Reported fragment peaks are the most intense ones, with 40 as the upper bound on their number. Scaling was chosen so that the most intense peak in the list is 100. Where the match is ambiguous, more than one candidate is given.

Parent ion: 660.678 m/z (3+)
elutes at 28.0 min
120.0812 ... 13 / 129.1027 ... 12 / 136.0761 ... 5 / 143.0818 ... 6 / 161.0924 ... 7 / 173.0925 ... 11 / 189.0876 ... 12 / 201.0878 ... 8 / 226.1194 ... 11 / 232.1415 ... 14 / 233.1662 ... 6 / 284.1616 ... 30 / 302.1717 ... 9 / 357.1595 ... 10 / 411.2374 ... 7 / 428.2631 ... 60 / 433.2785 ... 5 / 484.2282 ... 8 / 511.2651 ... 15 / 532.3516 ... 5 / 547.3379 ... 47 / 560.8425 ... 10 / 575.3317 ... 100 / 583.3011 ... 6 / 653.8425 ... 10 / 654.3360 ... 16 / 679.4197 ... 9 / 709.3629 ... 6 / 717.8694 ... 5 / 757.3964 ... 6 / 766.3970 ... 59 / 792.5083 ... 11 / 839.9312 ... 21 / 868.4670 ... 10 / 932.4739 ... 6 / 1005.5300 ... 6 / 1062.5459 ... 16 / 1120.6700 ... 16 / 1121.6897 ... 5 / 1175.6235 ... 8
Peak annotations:
120.0812: imm. F
161.0924: a2
189.0876: b2
226.1194: PQ internal
232.1415: y2
284.1616: b3-H2O
302.1717: b3
357.1595: PQM internal
484.2282: y4
583.3011: y5
653.8425: y12++
654.3360: y6
709.3629: y13-NH3++
717.8694: y13++
757.3964: y14-H2O++
766.3970: y14++
839.9312: y15++
868.4670: y8
1005.5300: y9
1062.5459: y10
1175.6235: y11
Candidates:
#1 STIFPQMIGHTLAVHDGR	50%
#2 STIFPQMIGHTIAVHDGR	50%
Mass alone cannot separate the I and L versions.

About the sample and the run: Sample: Desulfofundulus sp. TPOSR. Sample conditions: strain: TPOSR (DSM 110707); genome: GCF_011393055.1; material: cells; treatment: lactate (20 mM) as electron donor; time: mid-exponential phase. Protease: trypsin. Which instrument and fragmentation? Orbitrap Exploris 480 and HCD.